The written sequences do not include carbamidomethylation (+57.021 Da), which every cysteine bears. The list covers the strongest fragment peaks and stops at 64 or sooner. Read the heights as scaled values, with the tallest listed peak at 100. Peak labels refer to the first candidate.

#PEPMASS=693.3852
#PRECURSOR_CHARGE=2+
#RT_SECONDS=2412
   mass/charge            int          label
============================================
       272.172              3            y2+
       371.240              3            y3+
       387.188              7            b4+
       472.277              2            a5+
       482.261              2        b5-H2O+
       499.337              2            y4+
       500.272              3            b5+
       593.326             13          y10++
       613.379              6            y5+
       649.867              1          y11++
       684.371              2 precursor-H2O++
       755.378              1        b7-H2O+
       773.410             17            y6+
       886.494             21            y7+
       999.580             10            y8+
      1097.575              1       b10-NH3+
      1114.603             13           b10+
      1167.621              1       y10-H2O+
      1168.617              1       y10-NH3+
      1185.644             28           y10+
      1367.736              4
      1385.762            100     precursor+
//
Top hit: SIADILCNKVPR
ID confidence: 99%
Precursor mass error: +4.5 ppm
Intensity explained: 98%
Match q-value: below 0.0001
Precursor neutral mass: 1384.756 Da

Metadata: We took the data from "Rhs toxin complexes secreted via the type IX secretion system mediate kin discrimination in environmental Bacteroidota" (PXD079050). The sample is from Chryseobacterium nematophagum. Recorded for this sample: material: culture supernatant (secreted proteins); genotype: wild type; time: overnight culture; extract: TCA precipitation. Digest: trypsin. The mass spectrometer was timsTOF HT.